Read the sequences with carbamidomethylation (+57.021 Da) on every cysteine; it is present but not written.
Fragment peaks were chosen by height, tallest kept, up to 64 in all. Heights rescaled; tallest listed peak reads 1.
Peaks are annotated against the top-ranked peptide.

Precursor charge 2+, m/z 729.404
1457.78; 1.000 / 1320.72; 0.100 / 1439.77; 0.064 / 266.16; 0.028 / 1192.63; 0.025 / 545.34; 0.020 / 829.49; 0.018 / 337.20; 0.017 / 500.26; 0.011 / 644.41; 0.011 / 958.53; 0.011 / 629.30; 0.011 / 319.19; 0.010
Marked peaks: b2 (266.16), b3-18 (319.19), b3 (337.20), b4 (500.26), y5 (545.34), b5 (629.30), y6 (644.41), y8 (829.49), y9 (958.53), y11 (1192.63), y12 (1320.72), precursor (1457.78)
Proposed peptide: HKAYENAVGILSR 0.99
Formula: C64H104N20O19; Calculated mass: 1456.7787 Da; Matched intensity: 95%; Bonds covered: 7 of 12; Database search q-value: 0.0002; Residues the ladder does not order: N6-A7, G9-R13

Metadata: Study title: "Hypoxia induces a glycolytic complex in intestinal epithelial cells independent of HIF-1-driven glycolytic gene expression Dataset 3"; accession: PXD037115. Derived from Homo sapiens. The sample: strain: Caco-2; material: cells. The peptides come from proteins digested with trypsin. Instrument = Q Exactive. Fragment peaks have been charge-reduced to 1+ wherever their charge could be determined.